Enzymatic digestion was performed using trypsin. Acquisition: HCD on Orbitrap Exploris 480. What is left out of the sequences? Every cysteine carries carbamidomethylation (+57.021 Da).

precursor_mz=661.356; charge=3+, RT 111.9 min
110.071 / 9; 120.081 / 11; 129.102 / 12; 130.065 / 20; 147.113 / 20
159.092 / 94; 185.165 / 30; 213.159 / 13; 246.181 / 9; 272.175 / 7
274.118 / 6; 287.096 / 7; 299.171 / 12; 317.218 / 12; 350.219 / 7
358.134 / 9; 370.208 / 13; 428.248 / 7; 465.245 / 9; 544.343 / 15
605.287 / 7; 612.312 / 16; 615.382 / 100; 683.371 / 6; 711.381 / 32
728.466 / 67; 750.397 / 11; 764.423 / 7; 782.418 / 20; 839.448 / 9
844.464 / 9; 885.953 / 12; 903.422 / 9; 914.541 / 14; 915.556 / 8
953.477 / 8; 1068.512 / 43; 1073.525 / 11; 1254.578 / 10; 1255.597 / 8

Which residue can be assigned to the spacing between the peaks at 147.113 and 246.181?
Gap of 99.068 observed, consistent with residue mass 99.068 for valine (V).

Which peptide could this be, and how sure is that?
VIHDFVAGNDWIANLAVK (confidence 99%)

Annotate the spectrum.
imm(H) at 110.07; imm(F) at 120.08; y1-H2O at 129.10; y1 at 147.11; imm(W) at 159.09; a2 at 185.17; b2 at 213.16; y2 at 246.18; int GND at 287.10; int IAN at 299.17; y3 at 317.22; b3 at 350.22; int AGND at 358.13; int ANLA at 370.21; b4 at 465.25; y5 at 544.34; b5 at 612.31; y6 at 615.38; b6 at 711.38; y7 at 728.47; y14-H2O^2 at 750.40; b7 at 782.42; y8 at 914.54; b9 at 953.48; b10 at 1068.51; b11 at 1254.58